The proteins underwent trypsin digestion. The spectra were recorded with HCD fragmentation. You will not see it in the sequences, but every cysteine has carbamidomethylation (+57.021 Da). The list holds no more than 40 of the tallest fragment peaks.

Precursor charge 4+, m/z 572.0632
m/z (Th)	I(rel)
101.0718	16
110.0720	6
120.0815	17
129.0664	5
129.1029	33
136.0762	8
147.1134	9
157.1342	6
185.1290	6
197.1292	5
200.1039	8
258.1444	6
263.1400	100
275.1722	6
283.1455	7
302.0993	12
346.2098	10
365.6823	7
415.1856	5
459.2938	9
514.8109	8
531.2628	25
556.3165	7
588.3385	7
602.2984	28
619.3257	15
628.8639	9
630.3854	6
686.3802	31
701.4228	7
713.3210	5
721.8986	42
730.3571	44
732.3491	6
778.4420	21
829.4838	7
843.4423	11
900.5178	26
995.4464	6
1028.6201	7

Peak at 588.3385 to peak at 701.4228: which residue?
Gap: 113.0843 | Match: leucine or isoleucine (L/I) | Residue mass: 113.0841

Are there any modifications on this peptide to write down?
No modification to report.

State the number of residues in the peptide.
Length: 21 residues.

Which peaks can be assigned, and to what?
147.1134  y(1)+
275.1722  y(2)+
346.2098  y(3)+
459.2938  y(4)+
588.3385  y(5)+
701.4228  y(6)+
829.4838  y(7)+
900.5178  y(8)+
1028.6201  y(9)+
514.8109  y(9)++
628.8639  y(11)++
686.3802  y(12)++
721.8986  y(13)++
778.4420  y(14)++
531.2628  b(5)+
602.2984  b(6)+
730.3571  b(7)+
365.6823  b(7)++
843.4423  b(8)+
129.1029  y(1)-H2O+
258.1444  y(2)-NH3+
157.1342  int(LA-CO)
185.1290  int(LA)
200.1039  int(AQ)
302.0993  int(ADD)
415.1856  int(LADD)
101.0718  Q immonium

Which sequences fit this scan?
1. KAMEAAQLADDLKAQLELAQK: almost certain

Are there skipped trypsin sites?
No cut occurred after K1 and K13, so the count is 2.